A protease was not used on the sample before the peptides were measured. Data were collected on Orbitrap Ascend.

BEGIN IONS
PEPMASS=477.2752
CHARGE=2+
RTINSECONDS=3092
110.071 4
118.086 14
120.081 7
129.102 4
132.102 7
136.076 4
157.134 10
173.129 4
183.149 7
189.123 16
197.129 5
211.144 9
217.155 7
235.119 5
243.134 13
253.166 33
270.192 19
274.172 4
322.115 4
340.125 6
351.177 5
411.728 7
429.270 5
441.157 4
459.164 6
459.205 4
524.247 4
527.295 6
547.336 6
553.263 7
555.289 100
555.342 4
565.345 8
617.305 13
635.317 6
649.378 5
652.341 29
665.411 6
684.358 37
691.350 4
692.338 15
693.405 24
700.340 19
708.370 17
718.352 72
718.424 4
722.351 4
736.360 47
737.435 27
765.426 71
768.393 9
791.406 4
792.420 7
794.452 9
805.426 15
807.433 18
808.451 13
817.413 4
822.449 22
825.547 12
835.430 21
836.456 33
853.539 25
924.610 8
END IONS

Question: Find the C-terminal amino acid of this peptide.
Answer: That is valine (V).

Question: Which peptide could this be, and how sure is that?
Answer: RETPAPLAV
How sure: high, 95%
Runners-up: n/a

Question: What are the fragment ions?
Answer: 118.09 (y1), 189.12 (y2), 555.29 (b5), 652.34 (b6), 765.43 (b7), 836.46 (b8), 635.32 (b6-NH3), 527.30 (a5), 737.44 (a7)

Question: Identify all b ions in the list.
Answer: b5, b6, b7 and b8.

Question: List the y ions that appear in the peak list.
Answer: y1 and y2.

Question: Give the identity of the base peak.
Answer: m/z 555.289 is b5: the first 5 residues (RETPA), charge 1+.